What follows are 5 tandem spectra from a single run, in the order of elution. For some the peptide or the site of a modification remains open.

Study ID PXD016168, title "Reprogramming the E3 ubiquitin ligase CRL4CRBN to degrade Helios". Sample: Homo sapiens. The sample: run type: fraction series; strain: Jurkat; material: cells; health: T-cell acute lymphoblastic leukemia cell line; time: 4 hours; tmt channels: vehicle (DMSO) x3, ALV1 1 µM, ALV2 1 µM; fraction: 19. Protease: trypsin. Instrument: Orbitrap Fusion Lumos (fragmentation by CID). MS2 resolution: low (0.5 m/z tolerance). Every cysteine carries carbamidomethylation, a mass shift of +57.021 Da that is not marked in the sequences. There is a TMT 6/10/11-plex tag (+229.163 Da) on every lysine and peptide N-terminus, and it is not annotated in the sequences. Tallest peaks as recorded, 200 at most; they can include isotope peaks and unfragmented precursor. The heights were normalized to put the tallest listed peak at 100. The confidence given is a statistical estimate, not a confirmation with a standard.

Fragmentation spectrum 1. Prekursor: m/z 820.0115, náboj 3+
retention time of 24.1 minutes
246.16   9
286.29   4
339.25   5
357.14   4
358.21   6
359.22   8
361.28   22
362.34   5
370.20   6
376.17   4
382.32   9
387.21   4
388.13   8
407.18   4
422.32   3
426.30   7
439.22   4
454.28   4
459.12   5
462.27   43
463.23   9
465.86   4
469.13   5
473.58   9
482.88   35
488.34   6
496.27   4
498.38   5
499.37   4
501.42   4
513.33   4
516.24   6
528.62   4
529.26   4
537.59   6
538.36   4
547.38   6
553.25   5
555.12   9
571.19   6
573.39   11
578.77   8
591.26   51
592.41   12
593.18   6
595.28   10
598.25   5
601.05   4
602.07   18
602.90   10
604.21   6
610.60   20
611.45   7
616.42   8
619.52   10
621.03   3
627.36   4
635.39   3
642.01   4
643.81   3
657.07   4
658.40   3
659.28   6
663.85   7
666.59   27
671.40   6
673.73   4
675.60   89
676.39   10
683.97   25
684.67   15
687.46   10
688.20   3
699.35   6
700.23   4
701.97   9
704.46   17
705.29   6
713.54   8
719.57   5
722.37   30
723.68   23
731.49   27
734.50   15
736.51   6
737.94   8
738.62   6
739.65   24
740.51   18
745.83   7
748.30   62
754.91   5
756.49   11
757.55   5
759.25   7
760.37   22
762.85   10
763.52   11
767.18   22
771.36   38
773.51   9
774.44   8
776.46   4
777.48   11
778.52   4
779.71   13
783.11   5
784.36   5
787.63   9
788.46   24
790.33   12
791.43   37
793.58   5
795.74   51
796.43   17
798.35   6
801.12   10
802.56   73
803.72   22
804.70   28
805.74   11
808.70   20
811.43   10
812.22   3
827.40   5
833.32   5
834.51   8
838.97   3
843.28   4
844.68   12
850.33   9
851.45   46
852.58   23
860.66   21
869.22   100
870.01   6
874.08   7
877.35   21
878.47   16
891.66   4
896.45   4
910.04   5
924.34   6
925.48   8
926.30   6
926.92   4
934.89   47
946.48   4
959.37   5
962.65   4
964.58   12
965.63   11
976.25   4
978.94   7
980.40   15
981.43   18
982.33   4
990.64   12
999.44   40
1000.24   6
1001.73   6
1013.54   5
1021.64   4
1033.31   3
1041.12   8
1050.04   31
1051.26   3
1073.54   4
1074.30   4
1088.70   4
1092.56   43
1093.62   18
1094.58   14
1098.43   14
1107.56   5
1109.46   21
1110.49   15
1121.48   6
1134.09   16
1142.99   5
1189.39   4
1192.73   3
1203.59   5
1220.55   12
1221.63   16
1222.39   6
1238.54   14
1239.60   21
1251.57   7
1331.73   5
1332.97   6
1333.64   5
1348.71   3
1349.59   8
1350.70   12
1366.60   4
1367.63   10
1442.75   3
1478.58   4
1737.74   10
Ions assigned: b12++ (869.22); b9++ (675.60); y12++ (748.30); y5+ (591.26); y7+ (851.45); y4+ (462.27); b7+ (1092.56); y13++ (791.43); b6++ (482.88); y6+ (722.37); b11++ (804.70); y11++ (683.97); y7+ isotope (852.58); y3+ (361.28); y9+ (1109.46); b5+ (877.35); b7+ isotope (1093.62); y9+ isotope (1110.49); y8+ (980.40); y10+ (1238.54); y5+ isotope (592.41); b8+ (1220.55); b6+ (964.58); b4+ (763.52); y4+ isotope (463.23); y2+ (246.16); y9++ (555.12); b13-H2O++ (925.48); b3+ (616.42); b9+ (1349.59); b1+ (358.21); y3+ isotope (362.34); b8-NH3+ (1203.59); b6-H2O+ (946.48); b10+ (1478.58); y11+ (1366.60)
Best match: QEEM[Oxidation]NSQQEEEEMETDAR
Chance of being right: 99%
Molecular formula: C92[13C]4H153N26[15N]O44S2 | Species: Homo sapiens

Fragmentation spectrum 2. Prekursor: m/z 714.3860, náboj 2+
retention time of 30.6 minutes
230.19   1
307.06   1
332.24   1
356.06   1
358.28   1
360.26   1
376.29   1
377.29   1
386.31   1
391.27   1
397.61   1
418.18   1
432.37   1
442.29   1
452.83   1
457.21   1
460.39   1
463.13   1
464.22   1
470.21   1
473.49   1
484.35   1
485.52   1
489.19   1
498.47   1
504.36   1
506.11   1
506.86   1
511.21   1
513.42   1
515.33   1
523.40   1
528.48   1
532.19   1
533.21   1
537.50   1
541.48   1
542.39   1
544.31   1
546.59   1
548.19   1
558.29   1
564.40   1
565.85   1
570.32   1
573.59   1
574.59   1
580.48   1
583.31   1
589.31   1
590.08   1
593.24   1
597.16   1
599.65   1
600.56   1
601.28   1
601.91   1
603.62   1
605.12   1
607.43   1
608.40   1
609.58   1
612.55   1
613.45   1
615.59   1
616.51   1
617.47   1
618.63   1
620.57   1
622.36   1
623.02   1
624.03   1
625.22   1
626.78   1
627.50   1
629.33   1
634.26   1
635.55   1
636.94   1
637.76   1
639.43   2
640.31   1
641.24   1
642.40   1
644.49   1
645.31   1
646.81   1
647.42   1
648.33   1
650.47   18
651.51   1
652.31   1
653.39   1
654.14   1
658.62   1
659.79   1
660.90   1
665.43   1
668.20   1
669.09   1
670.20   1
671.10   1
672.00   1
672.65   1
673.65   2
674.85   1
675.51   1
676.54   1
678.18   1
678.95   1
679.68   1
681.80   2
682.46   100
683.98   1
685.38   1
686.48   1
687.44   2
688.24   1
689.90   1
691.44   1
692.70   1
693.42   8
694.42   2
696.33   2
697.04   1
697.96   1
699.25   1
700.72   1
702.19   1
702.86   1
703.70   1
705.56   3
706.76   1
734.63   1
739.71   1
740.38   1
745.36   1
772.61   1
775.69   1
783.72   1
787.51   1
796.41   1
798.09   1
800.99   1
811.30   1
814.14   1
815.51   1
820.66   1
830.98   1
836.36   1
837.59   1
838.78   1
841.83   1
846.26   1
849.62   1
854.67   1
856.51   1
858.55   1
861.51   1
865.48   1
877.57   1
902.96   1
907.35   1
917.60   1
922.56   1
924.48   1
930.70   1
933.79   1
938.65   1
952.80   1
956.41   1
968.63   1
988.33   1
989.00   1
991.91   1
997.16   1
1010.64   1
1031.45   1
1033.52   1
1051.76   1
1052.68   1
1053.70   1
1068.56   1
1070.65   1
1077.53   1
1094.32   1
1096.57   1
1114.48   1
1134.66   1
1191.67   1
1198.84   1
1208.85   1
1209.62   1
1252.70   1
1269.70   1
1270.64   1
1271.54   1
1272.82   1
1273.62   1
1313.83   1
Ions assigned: precursor-H2O++ (705.56)
Best match: M[Oxidation]EM[Oxidation]SALQK
Chance of being right: 60%

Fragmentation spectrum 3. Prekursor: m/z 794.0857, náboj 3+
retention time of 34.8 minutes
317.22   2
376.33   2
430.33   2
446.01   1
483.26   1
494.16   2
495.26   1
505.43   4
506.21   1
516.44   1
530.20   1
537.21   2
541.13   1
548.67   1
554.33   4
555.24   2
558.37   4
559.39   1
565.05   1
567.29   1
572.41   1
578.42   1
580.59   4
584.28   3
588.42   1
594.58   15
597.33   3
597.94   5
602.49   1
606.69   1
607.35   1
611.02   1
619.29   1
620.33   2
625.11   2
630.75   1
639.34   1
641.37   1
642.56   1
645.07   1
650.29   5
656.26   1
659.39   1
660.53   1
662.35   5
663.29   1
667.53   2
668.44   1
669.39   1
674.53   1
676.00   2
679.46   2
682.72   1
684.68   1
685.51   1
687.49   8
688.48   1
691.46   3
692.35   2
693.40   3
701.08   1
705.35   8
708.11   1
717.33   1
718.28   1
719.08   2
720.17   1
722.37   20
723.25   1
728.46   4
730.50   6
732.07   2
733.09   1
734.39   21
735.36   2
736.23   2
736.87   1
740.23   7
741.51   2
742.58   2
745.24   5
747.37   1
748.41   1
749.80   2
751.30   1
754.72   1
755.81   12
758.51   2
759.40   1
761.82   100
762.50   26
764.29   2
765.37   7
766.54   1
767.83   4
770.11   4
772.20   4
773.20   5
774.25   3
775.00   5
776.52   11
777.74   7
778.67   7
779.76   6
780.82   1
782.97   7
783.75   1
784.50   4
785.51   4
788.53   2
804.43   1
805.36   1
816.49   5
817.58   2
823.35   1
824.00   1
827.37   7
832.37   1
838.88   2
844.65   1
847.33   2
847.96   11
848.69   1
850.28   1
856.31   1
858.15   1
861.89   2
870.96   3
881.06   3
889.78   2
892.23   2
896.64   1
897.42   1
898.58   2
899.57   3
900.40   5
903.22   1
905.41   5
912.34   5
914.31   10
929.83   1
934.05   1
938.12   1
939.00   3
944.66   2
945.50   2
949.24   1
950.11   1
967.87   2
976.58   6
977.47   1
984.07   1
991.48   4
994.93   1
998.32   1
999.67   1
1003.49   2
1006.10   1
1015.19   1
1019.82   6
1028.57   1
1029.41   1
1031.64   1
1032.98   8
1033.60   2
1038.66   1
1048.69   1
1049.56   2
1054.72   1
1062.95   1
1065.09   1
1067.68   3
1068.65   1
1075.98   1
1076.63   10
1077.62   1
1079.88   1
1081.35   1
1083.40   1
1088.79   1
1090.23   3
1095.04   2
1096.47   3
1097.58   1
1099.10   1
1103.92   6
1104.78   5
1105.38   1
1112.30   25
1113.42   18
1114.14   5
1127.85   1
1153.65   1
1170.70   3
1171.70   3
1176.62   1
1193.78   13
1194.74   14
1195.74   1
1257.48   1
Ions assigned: b8++ (594.58); y13+ (1193.78); b15++ (914.31); b4+ (687.49); y16++ (782.97); b5+ (816.49); y8+ (728.46); y6+ (554.33); b3+ (558.37); b10++ (691.46); b5+ isotope (817.58); b1+ (317.22); b6+ (944.66); y6+ isotope (555.24); b4+ isotope (688.48); b3+ isotope (559.39)
Best match: SLQEEQSRPPTAVSSPGGPAR
Chance of being right: 99%
Molecular formula: C97[13C]4H167N30[15N]O35 | Species: Homo sapiens

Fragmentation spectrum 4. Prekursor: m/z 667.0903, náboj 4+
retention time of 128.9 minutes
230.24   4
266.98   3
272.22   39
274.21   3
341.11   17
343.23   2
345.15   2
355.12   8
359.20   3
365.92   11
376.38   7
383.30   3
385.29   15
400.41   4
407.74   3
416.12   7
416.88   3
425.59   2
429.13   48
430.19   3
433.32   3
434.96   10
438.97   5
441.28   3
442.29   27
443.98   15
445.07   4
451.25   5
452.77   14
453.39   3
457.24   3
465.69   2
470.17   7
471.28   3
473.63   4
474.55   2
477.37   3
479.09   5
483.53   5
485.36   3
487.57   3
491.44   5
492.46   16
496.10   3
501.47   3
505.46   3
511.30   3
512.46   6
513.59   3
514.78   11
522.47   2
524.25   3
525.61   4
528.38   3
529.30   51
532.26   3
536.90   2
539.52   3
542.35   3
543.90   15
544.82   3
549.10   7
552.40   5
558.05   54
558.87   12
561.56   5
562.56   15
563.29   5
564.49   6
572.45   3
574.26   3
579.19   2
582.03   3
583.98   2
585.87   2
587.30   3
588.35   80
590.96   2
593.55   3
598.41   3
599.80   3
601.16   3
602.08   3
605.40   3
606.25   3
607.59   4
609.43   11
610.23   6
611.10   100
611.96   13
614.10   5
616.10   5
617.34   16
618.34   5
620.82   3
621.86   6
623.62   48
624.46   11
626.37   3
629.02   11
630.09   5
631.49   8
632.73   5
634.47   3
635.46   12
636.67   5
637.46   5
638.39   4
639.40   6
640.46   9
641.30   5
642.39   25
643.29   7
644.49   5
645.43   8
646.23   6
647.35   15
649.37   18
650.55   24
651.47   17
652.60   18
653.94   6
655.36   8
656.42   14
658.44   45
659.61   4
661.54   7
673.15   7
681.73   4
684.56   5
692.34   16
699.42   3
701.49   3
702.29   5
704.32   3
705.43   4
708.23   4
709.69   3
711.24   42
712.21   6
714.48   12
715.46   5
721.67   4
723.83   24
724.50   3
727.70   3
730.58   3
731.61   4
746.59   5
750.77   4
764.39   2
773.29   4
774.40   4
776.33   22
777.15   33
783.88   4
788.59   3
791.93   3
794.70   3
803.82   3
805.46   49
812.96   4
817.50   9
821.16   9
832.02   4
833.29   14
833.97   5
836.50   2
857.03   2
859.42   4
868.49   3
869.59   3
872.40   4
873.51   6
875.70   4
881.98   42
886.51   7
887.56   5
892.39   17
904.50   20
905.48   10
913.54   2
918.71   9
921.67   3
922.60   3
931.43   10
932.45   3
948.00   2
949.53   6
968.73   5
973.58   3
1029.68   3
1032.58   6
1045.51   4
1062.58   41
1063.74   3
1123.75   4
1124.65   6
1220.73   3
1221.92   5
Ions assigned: y11++ (611.10); y16+++ (588.35); b8++ (558.05); b9++ (623.62); y13++ (711.24); b11++ (723.83); y14++ (776.33); b6+ (904.50); y17+++ (617.34); y10++ (562.56); y15++ (833.29); b6++ (452.77); b11-H2O++ (714.48); b4++ (365.92); b6+ isotope (905.48); y7++ (434.96); b5+ (817.50); y7+ (868.49); y2+ (274.21)
Best match: FHDTSSPLMVTPPSAEAHWAVR
Chance of being right: 99%
Molecular formula: C117[13C]4H182N31[15N]O34S | Species: Homo sapiens

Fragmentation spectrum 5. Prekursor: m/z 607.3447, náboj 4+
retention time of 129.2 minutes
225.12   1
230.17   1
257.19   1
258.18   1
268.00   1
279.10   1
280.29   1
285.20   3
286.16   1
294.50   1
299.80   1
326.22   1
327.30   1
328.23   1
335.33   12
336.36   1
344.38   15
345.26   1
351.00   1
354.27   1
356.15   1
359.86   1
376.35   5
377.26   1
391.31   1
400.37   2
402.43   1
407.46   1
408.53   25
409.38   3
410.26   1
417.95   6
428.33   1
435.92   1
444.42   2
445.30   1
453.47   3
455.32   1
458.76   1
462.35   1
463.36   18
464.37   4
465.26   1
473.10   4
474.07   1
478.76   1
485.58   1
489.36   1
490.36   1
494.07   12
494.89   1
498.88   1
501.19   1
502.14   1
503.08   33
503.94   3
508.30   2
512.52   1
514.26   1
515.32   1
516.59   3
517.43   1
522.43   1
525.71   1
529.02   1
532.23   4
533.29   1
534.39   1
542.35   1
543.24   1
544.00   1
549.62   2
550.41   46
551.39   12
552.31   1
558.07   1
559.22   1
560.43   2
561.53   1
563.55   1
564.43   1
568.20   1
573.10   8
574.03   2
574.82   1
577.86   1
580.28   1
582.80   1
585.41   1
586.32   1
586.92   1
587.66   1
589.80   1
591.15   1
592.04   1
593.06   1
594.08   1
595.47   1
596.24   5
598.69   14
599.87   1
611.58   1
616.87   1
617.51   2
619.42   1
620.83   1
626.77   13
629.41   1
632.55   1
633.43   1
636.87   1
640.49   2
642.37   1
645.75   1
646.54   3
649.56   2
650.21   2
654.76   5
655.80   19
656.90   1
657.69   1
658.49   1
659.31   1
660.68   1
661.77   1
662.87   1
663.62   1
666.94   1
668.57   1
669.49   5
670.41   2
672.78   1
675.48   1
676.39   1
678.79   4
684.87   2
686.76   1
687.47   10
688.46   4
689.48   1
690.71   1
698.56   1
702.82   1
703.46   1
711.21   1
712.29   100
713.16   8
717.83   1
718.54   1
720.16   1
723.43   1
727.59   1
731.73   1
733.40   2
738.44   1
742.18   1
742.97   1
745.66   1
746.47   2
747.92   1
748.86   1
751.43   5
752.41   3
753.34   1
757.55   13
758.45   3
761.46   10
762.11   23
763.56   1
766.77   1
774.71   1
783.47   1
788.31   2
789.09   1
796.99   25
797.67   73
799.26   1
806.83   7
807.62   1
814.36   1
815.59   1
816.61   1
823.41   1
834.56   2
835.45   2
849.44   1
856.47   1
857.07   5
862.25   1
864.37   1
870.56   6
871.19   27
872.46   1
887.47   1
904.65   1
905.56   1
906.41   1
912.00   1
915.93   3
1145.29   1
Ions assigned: b8++ (712.29); y3+ (550.41); y7++ (503.08); b3++ (408.53); b10++ (796.99); b13+++ (655.80); y2+ (463.36); y4++ (344.38); b12+++ (626.77); y3+ isotope (551.39); y7-H2O++ (494.07); b9++ (761.46); y4+ (687.47); b6++ (573.10); y5++ (417.95); b11++ (870.56); b7++ (654.76); y1+ (376.35); y4-H2O+ (669.49); y4+ isotope (688.46); y2+ isotope (464.37); b5++ (516.59); y6++ (453.47); y8++ (560.43); y4-H2O+ isotope (670.41); y1+ isotope (377.26)
Best match: KLDESIYDVAFHSSK
Chance of being right: 99%
Molecular formula: C102[13C]12H179N22[15N]3O32 | Species: Homo sapiens